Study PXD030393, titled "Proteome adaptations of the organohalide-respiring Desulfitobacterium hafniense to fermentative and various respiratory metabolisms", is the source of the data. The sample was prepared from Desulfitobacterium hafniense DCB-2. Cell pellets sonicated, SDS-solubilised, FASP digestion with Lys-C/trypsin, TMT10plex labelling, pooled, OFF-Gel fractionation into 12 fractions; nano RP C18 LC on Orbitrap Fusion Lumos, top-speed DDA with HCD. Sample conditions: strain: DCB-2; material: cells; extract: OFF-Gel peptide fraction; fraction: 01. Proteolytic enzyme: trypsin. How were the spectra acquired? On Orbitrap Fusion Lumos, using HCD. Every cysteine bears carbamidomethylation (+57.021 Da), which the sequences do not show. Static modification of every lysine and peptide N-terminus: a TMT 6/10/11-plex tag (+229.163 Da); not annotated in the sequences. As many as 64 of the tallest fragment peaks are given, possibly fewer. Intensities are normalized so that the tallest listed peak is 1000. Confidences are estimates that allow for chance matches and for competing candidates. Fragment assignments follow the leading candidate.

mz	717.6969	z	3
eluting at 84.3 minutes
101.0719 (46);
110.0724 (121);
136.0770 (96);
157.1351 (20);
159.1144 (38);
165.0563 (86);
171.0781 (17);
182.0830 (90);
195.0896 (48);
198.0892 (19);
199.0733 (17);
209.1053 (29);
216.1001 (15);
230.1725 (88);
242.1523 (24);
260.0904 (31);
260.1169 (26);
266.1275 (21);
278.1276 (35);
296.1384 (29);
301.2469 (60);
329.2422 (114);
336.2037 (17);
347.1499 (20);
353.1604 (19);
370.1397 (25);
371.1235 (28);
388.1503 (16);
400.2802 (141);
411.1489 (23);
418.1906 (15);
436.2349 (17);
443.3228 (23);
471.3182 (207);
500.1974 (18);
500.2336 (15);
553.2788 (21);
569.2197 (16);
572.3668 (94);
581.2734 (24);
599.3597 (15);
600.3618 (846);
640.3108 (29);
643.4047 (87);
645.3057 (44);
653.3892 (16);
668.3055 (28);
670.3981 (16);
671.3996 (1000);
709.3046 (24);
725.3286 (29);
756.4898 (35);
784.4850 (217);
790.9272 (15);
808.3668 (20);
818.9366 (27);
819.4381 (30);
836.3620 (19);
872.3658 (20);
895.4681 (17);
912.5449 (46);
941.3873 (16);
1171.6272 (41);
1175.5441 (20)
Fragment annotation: [(101.0719, "immonium Q"), (110.0724, "immonium H"), (136.0770, "immonium Y"), (182.0830, "y1"), (195.0896, "internal HG"), (198.0892, "internal QS-18"), (209.1053, "internal AH"), (216.1001, "internal QS"), (230.1725, "whole tag"), (242.1523, "internal IQ"), (260.0904, "internal SGD"), (266.1275, "internal AHG"), (278.1276, "internal SAH-18"), (296.1384, "internal SAH"), (301.2469, "a1"), (329.2422, "b1"), (353.1604, "internal SAHG"), (388.1503, "internal QSGD"), (400.2802, "b2"), (443.3228, "a3"), (471.3182, "b3"), (572.3668, "a4"), (600.3618, "b4"), (643.4047, "a5"), (645.3057, "y6-64"), (653.3892, "b5-18"), (671.3996, "b5"), (709.3046, "y6"), (756.4898, "a6"), (784.4850, "b6"), (818.9366, "b15^2"), (819.4381, "b15^2 13C"), (912.5449, "b7"), (1171.6272, "b10"), (1175.5441, "y12-64")]
Candidate: VAAEAIQSGDLSAHGM(ox)SVY
Chance of being right: 95%
Other candidates: none
Theoretical neutral mass: 2150.0517 Da; Mass error: +8.0 ppm; Intensity explained: 85%; Bond coverage: 11 of 18; Order not fixed by the main ion series: S8-D10, L11-A13, H14-G15, M16-V18